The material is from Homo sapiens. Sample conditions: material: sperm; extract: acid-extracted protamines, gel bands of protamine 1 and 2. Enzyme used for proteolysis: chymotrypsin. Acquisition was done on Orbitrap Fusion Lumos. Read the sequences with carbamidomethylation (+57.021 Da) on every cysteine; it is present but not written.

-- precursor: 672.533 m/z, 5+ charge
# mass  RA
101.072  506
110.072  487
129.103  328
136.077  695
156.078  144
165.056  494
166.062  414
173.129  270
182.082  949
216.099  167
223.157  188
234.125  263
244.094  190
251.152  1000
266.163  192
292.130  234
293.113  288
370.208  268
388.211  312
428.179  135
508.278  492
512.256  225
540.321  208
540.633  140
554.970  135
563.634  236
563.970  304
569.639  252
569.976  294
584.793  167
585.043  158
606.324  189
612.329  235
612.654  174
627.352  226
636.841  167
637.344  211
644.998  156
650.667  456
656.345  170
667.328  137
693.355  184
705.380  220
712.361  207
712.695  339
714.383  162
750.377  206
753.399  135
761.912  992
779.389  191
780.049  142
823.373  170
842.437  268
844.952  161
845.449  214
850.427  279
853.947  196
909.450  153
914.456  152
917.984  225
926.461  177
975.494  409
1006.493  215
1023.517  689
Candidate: IHHKGGKAHRGTQNPSQDQGNSPSGKGISSQY
Posterior probability: 90%
PTMs: none; Intensity explained: 69%; Bond coverage: 13 of 31; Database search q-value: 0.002; From protein: Semenogelin-1 (SEMG1, P04279); Protein positions: 128-159; Precursor neutral mass: 3357.629 Da; Specificity: one end was not made by the enzyme; Order not shown by the fragments: I1-H2, K4-N14, S24-Q31
Matched peaks: {"101.072": "imm. Q", "110.072": "imm. H", "136.077": "imm. Y", "182.082": "y1", "216.099": "internal SQ", "223.157": "a2", "244.094": "internal QD", "251.152": "b2", "266.163": "internal HK", "292.130": "y2-H2O", "293.113": "y2-NH3", "370.208": "internal PSGK", "388.211": "b3", "428.179": "internal PSQD", "508.278": "b14^3", "512.256": "y10^2", "540.321": "internal PSGKGI", "540.633": "b15^3", "569.639": "b16^3", "569.976": "b16^3 iso1", "612.329": "b17^3", "612.654": "b17^3 iso1", "650.667": "b18^3", "693.355": "b19^3", "712.361": "b20^3", "712.695": "b20^3 iso1", "750.377": "b21^3", "753.399": "b14-NH3^2", "761.912": "b14^2", "779.389": "b22^3", "844.952": "b16-H2O^2", "845.449": "b16-NH3^2", "853.947": "b16^2", "917.984": "b17^2", "926.461": "y9", "975.494": "b18^2", "1006.493": "y10-NH3", "1023.517": "y10"}